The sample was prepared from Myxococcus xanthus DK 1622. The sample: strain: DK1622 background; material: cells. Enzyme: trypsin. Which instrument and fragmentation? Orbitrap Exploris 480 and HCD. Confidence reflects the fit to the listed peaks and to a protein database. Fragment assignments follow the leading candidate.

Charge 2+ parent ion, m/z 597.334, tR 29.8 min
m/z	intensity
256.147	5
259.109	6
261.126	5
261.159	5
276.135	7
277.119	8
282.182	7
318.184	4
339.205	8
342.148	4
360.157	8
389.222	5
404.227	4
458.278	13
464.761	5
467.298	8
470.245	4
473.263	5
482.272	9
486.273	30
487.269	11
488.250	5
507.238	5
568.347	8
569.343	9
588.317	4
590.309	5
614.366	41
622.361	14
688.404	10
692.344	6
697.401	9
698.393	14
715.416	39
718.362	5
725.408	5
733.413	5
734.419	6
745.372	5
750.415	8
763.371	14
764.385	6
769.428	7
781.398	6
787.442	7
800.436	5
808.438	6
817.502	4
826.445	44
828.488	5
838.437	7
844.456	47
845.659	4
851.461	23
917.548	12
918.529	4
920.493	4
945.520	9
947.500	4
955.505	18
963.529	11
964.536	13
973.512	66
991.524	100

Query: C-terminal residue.
Alanine, symbol A.

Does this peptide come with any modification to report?
No modifications to list.

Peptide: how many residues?
11 residues in total.

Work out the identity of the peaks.
259.11 (b2-H2O); 261.16 (internal FI); 276.14 (internal AGF); 277.12 (b2); 282.18 (internal PIA); 318.18 (internal GFI); 339.21 (internal PIAG); 360.16 (b3-H2O); 389.22 (y4-H2O); 486.27 (internal PIAGF); 488.25 (b4-H2O); 688.40 (y7); 698.39 (b6-H2O); 769.43 (b7-H2O); 787.44 (b7); 826.45 (b8-H2O); 844.46 (b8); 917.55 (y9); 963.53 (a9); 964.54 (a9 isotope); 973.51 (b9-H2O); 991.52 (b9)

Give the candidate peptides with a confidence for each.
1. EFTKPIAGFIA, very strong

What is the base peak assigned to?
The ion at m/z 991.524 is b9, corresponding to the first 9 residues (EFTKPIAGF), charge 1+.

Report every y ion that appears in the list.
y7 and y9.